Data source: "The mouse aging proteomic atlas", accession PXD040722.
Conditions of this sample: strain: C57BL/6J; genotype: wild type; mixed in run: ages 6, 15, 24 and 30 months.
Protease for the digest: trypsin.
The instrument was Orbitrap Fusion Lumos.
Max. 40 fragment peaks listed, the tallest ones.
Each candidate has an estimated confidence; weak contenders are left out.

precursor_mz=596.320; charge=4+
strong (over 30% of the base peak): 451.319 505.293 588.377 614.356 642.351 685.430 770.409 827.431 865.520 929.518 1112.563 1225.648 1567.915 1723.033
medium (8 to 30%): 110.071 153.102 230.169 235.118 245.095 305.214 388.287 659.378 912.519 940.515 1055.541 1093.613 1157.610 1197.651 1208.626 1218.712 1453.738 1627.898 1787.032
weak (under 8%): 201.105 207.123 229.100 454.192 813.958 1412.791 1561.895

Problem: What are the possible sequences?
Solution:
1) (tmtpro)-EAHQGLDGLPMPM(ox)PHK(tmtpro) - 98%

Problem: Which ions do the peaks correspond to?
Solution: {"110.071": "imm(H)", "201.105": "internal PM-CO", "207.123": "internal PH-CO", "229.100": "internal PM", "235.118": "internal PH", "245.095": "internal PM(ox)", "305.214": "whole tag", "451.319": "y1", "505.293": "b2", "588.377": "y2", "614.356": "a3", "642.351": "b3", "685.430": "y3", "770.409": "b4", "827.431": "b5", "865.520": "y5-CH4SO", "912.519": "a6", "929.518": "y5", "940.515": "b6", "1055.541": "b7", "1093.613": "y7-CH4SO", "1112.563": "b8", "1157.610": "y7", "1197.651": "a9", "1208.626": "b9-NH3", "1225.648": "b9", "1453.738": "b11"}